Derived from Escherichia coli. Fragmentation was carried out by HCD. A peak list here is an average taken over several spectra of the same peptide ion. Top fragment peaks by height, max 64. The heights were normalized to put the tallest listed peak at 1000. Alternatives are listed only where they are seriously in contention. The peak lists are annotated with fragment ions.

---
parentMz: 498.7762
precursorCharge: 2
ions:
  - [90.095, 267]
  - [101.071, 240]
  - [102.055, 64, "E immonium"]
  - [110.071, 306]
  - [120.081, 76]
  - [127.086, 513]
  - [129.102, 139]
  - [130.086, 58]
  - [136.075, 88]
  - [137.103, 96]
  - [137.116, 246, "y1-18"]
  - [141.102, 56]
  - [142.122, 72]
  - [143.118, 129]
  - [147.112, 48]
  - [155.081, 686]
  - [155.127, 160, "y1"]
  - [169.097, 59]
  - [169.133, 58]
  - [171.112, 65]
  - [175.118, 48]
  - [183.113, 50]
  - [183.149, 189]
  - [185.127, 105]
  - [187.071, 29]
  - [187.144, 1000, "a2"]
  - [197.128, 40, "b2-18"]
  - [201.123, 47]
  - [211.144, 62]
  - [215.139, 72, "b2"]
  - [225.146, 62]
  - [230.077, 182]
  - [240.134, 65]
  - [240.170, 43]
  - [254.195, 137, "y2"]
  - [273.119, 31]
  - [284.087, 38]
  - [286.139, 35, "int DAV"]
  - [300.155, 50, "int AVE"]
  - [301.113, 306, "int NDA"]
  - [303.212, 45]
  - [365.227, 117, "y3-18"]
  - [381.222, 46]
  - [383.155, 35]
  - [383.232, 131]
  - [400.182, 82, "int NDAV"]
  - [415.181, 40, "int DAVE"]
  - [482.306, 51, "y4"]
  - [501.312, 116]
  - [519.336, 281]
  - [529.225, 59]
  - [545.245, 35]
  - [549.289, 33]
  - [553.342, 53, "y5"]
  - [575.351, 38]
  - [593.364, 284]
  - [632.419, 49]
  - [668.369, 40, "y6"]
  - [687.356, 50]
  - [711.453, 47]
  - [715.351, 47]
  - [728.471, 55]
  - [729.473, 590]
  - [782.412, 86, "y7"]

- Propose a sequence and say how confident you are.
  {"TLNDAVEVK(+8)": 0.99}

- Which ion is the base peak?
  m/z 187.144 is a2: the first 2 residues (TL), charge 1+, minus CO.